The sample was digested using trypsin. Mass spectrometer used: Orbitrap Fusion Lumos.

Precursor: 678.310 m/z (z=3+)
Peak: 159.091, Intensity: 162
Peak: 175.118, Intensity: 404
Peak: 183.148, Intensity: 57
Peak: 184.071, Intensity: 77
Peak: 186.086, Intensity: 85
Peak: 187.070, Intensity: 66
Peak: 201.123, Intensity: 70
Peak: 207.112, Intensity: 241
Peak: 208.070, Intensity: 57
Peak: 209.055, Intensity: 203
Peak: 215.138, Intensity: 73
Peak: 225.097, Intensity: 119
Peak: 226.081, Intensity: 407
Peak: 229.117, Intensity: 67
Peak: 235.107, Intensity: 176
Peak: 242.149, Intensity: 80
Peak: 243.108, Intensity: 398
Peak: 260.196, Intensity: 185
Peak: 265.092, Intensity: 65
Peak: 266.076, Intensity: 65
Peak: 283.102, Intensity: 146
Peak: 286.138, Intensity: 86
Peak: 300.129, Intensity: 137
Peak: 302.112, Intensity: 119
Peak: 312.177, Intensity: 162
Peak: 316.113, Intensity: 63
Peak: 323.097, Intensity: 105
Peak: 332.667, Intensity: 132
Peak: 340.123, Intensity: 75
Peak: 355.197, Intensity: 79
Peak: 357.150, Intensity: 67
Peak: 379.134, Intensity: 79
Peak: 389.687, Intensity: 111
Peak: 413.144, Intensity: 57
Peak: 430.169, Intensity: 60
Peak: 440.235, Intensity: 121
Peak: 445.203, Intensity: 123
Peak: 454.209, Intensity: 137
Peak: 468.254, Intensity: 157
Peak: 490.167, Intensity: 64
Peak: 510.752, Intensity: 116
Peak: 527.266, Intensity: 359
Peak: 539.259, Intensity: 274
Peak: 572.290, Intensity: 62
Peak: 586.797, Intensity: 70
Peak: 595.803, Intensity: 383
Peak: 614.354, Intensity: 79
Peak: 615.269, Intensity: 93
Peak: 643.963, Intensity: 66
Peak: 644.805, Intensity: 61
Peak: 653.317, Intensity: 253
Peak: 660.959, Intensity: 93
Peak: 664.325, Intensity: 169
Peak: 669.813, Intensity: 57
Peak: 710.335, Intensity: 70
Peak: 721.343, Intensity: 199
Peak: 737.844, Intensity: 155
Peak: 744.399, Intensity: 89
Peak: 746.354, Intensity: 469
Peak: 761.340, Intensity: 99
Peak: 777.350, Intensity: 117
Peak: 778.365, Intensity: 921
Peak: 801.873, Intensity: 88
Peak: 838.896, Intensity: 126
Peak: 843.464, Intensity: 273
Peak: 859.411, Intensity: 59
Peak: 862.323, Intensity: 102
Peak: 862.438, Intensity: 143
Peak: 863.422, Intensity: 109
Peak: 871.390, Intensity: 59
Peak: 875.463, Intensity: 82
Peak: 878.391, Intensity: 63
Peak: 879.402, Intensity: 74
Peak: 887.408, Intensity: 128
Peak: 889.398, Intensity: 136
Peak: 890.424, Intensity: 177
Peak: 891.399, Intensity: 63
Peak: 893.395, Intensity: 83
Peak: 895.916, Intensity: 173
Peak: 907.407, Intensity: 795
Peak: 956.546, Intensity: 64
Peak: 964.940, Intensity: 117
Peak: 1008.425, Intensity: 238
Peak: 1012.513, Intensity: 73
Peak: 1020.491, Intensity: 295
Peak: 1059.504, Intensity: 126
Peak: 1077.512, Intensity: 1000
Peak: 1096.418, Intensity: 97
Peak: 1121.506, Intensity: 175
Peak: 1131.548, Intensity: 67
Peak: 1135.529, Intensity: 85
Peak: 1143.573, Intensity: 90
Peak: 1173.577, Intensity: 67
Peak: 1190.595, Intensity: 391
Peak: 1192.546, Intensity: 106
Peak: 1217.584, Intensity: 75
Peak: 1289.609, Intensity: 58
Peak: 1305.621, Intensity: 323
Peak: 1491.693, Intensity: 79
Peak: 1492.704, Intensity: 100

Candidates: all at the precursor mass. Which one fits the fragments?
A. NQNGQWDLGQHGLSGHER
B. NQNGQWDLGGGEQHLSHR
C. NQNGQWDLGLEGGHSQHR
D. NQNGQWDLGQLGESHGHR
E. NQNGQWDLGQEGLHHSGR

C.

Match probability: 0.99
Fragment annotation:
159.091: W immonium
175.118: y1
186.086: int GQ
187.070: int EG
201.123: int DL-CO
225.097: b2-H2O
226.081: b2-NH3
229.117: int DL
243.108: b2
286.138: int DLG
300.129: int QNG
302.112: int WD
312.177: y2
332.667: y5++
340.123: b3-NH3
357.150: b3
389.687: y7++
430.169: int QWD
440.235: y3
445.203: y8-H2O++
454.209: y8++
510.752: y9++
527.266: y4
539.259: y10++
586.797: y11-H2O++
595.803: y11++
644.805: y12-NH3++
653.317: y12++
664.325: y5
721.343: y6
737.844: y13-NH3++
746.354: y13++
761.340: y7-NH3
778.365: y7
801.873: y14-NH3++
838.896: y15++
887.408: y16-NH3++
889.398: y8-H2O
895.916: y16++
907.407: y8
1020.491: y9
1059.504: y10-H2O
1077.512: y10
1173.577: y11-NH3
1190.595: y11
1305.621: y12
1491.693: y13
1492.704: y13 iso1